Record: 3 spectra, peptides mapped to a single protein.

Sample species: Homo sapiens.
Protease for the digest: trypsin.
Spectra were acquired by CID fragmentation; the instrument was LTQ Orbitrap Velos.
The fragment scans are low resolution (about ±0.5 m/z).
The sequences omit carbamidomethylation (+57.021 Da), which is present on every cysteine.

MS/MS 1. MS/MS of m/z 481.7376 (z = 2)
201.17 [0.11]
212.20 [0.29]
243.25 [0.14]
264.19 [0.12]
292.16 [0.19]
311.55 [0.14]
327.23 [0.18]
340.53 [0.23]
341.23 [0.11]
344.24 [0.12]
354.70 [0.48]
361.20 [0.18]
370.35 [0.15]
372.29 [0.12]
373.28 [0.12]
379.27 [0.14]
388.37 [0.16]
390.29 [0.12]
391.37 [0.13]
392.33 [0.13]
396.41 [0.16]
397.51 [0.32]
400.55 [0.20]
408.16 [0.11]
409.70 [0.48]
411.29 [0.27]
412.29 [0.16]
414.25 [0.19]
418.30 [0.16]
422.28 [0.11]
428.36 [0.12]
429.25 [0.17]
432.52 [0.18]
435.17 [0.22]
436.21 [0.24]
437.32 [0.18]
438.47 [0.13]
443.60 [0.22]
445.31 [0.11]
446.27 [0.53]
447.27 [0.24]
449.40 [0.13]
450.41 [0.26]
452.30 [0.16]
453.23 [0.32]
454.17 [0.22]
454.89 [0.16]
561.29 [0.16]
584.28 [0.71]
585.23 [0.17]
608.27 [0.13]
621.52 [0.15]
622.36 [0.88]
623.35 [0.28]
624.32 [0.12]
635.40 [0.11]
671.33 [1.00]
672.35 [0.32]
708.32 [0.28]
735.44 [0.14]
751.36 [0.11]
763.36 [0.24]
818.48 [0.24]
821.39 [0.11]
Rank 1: SGFSLGSDGK[Label:13C(6)15N(2)] (very high, 99%)
Assignments:
y2	212.20
a3	264.19
b3	292.16
y3	327.23
b4-H2O	361.20
b4	379.27
y8++	409.70
y4	414.25
y6	584.28
y6 iso1	585.23
y7	671.33
y7 iso1	672.35
b8	751.36
y8	818.48

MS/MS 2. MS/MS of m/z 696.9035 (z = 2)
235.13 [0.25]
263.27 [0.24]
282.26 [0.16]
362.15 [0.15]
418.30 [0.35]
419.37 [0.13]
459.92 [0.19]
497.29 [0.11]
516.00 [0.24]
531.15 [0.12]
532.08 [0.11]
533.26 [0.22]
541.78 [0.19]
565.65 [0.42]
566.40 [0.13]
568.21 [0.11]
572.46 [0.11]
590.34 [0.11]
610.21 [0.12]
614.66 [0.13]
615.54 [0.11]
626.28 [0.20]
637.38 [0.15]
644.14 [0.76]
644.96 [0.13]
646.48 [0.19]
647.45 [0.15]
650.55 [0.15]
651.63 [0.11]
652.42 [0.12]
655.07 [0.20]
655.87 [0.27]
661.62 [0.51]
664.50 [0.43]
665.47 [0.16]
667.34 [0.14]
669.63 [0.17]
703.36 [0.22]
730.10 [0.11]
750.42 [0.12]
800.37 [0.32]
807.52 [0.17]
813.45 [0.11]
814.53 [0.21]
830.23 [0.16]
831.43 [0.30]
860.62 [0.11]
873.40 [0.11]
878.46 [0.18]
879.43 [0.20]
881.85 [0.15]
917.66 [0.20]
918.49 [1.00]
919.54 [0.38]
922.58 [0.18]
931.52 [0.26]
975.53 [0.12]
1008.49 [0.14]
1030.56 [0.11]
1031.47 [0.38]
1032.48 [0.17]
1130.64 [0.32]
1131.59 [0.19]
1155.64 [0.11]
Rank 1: YVVISQGLDK[Label:13C(6)15N(2)]PR[Label:13C(6)15N(4)] (very high, 99%)
Assignments:
a2	235.13
y2	282.26
b3	362.15
y3	418.30
y3 iso1	419.37
y8++	459.92
y4	533.26
y10++	565.65
y5	646.48
y6	703.36
y7-H2O	813.45
y7	831.43
y8	918.49
y8 iso1	919.54
b9	975.53
y9	1031.47
y9 iso1	1032.48
y10	1130.64
y10 iso1	1131.59

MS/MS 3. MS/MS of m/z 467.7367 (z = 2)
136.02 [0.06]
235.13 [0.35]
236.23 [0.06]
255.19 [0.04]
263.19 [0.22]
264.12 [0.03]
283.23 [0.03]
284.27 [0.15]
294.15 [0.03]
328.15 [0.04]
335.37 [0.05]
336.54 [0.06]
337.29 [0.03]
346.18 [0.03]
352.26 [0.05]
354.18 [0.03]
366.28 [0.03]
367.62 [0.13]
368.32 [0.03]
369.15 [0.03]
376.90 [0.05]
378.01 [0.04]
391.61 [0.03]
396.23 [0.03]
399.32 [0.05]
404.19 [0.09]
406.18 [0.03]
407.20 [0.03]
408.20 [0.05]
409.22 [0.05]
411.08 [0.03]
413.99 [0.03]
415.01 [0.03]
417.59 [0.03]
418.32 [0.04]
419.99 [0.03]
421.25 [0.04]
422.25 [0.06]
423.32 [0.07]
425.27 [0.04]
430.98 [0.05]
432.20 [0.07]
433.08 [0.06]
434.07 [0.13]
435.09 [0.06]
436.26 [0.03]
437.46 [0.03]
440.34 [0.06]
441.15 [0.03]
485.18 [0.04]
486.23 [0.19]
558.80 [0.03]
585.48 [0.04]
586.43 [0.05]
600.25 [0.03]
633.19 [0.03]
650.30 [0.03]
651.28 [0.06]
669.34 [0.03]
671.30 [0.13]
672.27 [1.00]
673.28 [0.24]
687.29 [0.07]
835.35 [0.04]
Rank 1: VYWSDVR[Label:13C(6)15N(4)] (very high, 99%)
Assignments:
imm(Y)	136.02
a2	235.13
b2	263.19
y2	284.27
y3	399.32
a3	421.25
y4	486.23
b5-H2O	633.19
b5	651.28
y5	672.27
y5 iso1	673.28
y6	835.35

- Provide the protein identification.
  Prolow-density lipoprotein receptor-related protein 1 (LRP1, Q07954).